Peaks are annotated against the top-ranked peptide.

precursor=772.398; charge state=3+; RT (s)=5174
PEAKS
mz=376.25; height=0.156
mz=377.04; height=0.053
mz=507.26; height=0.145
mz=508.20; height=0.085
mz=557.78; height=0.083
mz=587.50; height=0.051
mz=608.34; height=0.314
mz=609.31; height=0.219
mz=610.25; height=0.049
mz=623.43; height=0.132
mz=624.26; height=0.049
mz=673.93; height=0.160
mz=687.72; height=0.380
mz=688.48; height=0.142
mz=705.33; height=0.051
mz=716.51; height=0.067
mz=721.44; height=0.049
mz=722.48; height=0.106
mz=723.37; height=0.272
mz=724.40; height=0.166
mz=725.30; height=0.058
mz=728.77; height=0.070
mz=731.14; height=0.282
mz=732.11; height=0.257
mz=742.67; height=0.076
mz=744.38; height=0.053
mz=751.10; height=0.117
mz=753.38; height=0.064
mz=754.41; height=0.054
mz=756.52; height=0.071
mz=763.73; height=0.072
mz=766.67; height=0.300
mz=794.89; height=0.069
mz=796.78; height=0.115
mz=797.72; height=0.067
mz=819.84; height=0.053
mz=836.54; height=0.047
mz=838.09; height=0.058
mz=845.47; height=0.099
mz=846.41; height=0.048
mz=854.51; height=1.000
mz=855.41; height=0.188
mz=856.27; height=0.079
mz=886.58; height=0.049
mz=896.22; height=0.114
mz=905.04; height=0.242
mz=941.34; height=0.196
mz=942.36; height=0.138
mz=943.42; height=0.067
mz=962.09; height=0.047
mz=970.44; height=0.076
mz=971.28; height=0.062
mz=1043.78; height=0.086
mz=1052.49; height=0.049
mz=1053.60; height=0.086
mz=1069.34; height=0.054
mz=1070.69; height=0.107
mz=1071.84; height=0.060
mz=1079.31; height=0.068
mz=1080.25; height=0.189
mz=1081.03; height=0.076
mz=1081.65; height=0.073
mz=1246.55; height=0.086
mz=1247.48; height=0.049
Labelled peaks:
687.72  b11 2+
608.34  y3
731.14  b12 2+
723.37  y4
941.34  y6
724.40  y4 isotope
376.25  y1
507.26  y2
942.36  y6 isotope
623.43  b10 2+
796.78  b13 2+
557.78  b9 2+
716.51  y11 2+
753.38  b5-NH3
705.33  y4-H2O
1052.49  y7-NH3
Shortlist:
1. [TMT6plex]-GRPMVISSGMQSMDTMK[TMT6plex] as its M+1 isotope | 85%
2. none of these | 15%
PTMs: a TMT 6/10/11-plex tag on the N-terminus and a TMT 6/10/11-plex tag on K17
Explained intensity: 33%
Cleavages seen: 9 of 16
Protein: N-acetylneuraminate-9-phosphate synthase (NANS, Q9NR45)
Species: Homo sapiens
Precursor neutral mass: 2314.172 Da (M+1 peak)
Order taken from the database: G1-I6, S7-G9

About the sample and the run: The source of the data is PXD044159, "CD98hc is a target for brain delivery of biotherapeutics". Sample species: Homo sapiens. Digestion was done with trypsin. How were the spectra acquired? On Orbitrap Fusion, using CID. Fragment m/z values are accurate only to about 0.5.